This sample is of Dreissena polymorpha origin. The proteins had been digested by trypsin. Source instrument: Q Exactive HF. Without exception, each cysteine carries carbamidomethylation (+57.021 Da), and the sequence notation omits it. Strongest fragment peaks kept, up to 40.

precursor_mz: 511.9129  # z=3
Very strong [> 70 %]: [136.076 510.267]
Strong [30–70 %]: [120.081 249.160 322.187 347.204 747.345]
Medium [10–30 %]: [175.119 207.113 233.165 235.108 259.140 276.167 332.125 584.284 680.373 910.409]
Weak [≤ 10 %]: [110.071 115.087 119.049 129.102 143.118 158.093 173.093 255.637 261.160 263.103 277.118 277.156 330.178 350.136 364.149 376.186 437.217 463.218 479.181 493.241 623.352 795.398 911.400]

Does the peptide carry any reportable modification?
Nope.

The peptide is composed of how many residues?
The peptide has 13 residues.

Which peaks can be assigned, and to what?
175.119: y1, 276.167: y2, 347.204: y3, 510.267: y4, 255.637: y4 2+, 623.352: y5, 680.373: y6, 795.398: y7, 261.160: b2, 376.186: b3, 463.218: b4, 158.093: y1-NH3, 259.140: y2-NH3, 330.178: y3-NH3, 493.241: y4-NH3, 233.165: a2, 173.093: internal AT, 207.113: internal SF-CO, 235.108: internal SF, 249.160: internal IY-CO, 263.103: internal FD, 277.118: internal FE, 277.156: internal IY, 332.125: internal FDS-H2O, 350.136: internal FDS, 364.149: internal SFE, 120.081: immonium F, 136.076: immonium Y

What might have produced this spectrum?
IFDSFEDGIYATR (very strong)

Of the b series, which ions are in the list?
b2, b3 and b4.